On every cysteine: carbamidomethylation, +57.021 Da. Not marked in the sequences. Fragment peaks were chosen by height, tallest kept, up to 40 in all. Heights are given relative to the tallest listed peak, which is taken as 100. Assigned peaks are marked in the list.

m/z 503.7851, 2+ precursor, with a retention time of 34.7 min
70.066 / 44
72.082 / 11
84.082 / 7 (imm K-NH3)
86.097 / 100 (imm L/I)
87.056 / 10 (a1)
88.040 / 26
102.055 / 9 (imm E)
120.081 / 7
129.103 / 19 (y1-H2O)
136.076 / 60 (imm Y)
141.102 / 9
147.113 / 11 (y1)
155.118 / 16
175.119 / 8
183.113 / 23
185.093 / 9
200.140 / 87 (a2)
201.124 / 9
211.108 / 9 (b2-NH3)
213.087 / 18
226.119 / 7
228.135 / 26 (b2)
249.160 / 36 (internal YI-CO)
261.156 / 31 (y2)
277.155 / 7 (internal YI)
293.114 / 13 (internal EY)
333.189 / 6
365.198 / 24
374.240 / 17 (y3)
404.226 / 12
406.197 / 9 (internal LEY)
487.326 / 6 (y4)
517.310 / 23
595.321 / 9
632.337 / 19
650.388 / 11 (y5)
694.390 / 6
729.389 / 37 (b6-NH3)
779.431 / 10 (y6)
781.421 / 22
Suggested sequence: NLEYIINK (near certain)
PTMs: none
Formula: C46H75N11O14
Cleavages seen: 6 of 7
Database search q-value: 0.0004
Stretches of unproven order: N1-L2

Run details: The proteins had been digested by trypsin. The peptide ions were fragmented by HCD.